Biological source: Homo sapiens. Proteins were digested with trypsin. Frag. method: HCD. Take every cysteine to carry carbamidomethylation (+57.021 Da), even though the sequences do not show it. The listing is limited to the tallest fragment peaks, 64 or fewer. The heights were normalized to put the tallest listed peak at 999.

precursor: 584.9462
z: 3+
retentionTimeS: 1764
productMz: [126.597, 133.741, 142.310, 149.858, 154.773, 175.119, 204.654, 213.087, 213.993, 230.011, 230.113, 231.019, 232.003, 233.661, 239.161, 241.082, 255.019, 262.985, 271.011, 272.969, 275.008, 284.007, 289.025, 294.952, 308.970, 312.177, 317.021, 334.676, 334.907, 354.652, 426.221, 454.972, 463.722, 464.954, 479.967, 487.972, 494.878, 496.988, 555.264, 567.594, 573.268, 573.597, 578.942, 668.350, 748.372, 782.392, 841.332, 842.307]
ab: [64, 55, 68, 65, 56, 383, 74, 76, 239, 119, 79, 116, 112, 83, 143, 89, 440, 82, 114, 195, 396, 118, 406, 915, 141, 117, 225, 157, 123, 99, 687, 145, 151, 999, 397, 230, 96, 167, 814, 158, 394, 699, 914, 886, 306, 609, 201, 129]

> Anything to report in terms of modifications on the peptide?
None to report.

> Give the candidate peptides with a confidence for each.
QENDKENLNLENHR
Match confidence: near certain, 99%
Could also be: -

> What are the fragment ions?
175.119 y1 | 312.177 y2 | 426.221 y3 | 555.264 y4 | 668.350 y5 | 334.676 y5^2+ | 782.392 y6 | 748.372 y12^2+ | 241.082 b2-NH3 | 841.332 b7-NH3 | 230.113 a2 | 578.942 precursor-H2O^3+

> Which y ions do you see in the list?
y1, y2, y3, y4, y5, y6 and y12.

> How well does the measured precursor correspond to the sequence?
Against the calculated m/z of 584.9468, the error is -1.1 ppm.

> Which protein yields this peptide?
Zinc finger protein 18 (ZNF18, P17022), residues 291 to 304.